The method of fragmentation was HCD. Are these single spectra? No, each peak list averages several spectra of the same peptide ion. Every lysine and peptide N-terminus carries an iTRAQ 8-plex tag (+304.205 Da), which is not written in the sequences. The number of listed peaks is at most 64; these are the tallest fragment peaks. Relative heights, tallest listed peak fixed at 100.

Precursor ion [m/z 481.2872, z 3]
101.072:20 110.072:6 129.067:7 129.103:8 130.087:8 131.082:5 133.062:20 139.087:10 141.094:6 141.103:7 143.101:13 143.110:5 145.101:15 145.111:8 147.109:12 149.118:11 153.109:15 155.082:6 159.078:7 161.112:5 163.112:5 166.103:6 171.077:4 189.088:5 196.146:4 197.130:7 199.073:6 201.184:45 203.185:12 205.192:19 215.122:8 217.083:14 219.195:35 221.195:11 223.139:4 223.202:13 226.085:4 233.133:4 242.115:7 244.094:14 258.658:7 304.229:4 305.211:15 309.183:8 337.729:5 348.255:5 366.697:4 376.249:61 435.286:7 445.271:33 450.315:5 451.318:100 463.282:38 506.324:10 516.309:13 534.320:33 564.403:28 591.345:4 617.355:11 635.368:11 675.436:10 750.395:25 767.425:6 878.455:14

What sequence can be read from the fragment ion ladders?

The precursor m/z of 481.2872 at charge 3+ translates to a neutral mass of 1440.840 Da.

For the b series, read from the N-terminus and start from a proton (1.007):
b1 376.249: +375.242 = A with the terminal +304.21
b2 463.282: +87.033 = S
b3 534.320: +71.038 = A
b4 635.368: +101.048 = T
b5 750.395: +115.027 = D
b6 878.455: +128.060 = Q
Subtract the last b ion from the whole peptide (MH+, less water): 545.38 = a gap that could be K(+304.21) + L/I

These steps get as far as ASATDQ[545.38], leaving the gaps open.

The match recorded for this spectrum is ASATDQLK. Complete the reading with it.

LK(+304.21) accounts for the 545.38 gap (calc. 545.384).
Calculated mass 1440.840 Da; observed 1440.840 Da.

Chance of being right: 99%
Peak labels: imm(Q) at 101.072 | SA-CO internal at 131.082 | SA internal at 159.078 | TD-CO internal at 189.088 | TD-H2O internal at 199.073 | TD internal at 217.083 | DQ internal at 244.094 | intact tag at 305.211 | a1 at 348.255 | b1 at 376.249 | a2 at 435.286 | b2-H2O at 445.271 | y1 at 451.318 | b2 at 463.282 | a3 at 506.324 | b3-H2O at 516.309 | b3 at 534.320 | y2 at 564.403 | b4-H2O at 617.355 | b4 at 635.368 | y3-NH3 at 675.436 | b5 at 750.395 | b6 at 878.455